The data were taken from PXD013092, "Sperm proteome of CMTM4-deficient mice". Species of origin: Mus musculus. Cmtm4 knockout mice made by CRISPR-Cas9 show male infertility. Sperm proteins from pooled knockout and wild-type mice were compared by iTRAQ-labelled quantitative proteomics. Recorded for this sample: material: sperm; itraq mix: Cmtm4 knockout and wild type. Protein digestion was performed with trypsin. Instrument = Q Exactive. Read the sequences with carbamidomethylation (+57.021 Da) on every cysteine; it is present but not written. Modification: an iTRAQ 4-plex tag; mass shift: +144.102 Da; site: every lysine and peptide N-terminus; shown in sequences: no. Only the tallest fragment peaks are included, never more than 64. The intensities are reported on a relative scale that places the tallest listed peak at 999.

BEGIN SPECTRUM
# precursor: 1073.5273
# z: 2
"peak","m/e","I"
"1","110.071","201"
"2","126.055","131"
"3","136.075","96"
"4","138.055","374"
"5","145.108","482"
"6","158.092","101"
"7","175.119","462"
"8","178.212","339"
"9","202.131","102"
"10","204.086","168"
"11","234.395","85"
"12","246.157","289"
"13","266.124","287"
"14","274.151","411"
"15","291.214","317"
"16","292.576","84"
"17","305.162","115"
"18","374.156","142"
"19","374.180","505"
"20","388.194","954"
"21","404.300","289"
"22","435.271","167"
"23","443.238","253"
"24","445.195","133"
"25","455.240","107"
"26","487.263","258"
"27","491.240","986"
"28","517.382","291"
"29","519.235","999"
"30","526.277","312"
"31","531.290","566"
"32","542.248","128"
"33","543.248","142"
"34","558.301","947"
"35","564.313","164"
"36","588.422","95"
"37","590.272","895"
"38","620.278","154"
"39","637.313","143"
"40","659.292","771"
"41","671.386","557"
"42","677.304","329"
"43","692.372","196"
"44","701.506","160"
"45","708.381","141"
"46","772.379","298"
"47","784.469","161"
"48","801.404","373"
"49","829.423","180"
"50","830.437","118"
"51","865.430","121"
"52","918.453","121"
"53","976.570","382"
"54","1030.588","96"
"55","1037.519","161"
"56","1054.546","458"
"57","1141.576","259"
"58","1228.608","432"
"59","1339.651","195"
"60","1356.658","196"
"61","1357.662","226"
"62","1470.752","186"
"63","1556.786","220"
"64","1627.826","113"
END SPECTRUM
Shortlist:
1) ENMASLQSSPQHQELFR (prob. 0.99)
Modifications: only the fixed ones
Molecular formula: C88[13C]3H144N27[15N]O30S
Theoretical neutral mass: 2145.0395 Da
Explained intensity: 57%
Bonds covered: 14 of 16
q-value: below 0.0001
Neutral mass: 2145.040 Da
Matched peaks: y1 175.119, y3 435.271, y4 564.313, y5 692.372, y6 829.423, y8 1054.546, y9 1141.576, y10 1228.608, y11 1356.658, y13 1556.786, y14 1627.826, b1 274.151, b2 388.194, b3 519.235, b4 590.272, b5 677.304, b7 918.453, y1-17 158.092, y2-17 305.162, y8-17 1037.519, y11-17 1339.651, b5-18 659.292, b6-18 772.379, a1 246.157, a3 491.240, internal-QH 266.124, internal-PQHQE 620.278, imm H 110.071, whole tag 145.108, y11 M+1 1357.662